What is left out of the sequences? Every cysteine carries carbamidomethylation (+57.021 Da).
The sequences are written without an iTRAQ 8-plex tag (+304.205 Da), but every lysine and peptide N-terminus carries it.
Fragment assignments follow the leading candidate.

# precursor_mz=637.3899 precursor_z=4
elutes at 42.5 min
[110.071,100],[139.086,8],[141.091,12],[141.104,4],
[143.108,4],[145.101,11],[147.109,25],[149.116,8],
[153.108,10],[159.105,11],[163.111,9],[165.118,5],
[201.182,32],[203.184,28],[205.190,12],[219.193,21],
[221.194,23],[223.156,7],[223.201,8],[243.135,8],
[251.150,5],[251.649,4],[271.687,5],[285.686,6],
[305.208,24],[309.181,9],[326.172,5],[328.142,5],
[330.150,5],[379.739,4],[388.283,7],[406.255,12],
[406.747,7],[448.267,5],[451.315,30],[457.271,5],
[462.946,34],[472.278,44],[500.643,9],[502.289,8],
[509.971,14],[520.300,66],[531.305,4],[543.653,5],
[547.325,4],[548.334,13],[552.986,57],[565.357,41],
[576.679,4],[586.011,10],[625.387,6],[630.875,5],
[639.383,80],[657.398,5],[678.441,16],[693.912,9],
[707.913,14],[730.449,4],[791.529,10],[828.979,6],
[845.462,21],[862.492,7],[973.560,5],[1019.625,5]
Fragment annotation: imm. H (110.071), internal HI-CO (223.156), internal IE (243.135), internal HI (251.150), cleaved tag (305.208), internal PLD (326.172), b(1) (406.255), y(1) (451.315), b(7)^3 (472.278), b(2)-H2O (502.289), b(8)^3 (509.971), b(2) (520.300), y(2)-NH3 (548.334), b(9)^3 (552.986), y(2) (565.357), b(10)^3 (586.011), b(6)-NH3^2 (630.875), b(6)^2 (639.383), y(3) (678.441), b(7)^2 (707.913), y(4) (791.529), b(9)^2 (828.979), b(5) (845.462), y(6) (1019.625)
Proposed sequence: TNPLDKHIEVLINK - 99%
PTMs: only the fixed ones
Monoisotopic mass: 2545.5360 Da
Cleavages seen: 11 of 13
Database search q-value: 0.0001

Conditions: organism=Capra hircus. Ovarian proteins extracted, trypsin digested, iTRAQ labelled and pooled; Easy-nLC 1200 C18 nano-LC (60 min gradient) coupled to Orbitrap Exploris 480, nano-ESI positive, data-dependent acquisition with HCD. Conditions of this sample: strain: Anhui white goat; material: ovary; itraq mix: prepubertal and pubertal ovaries. Enzyme: trypsin.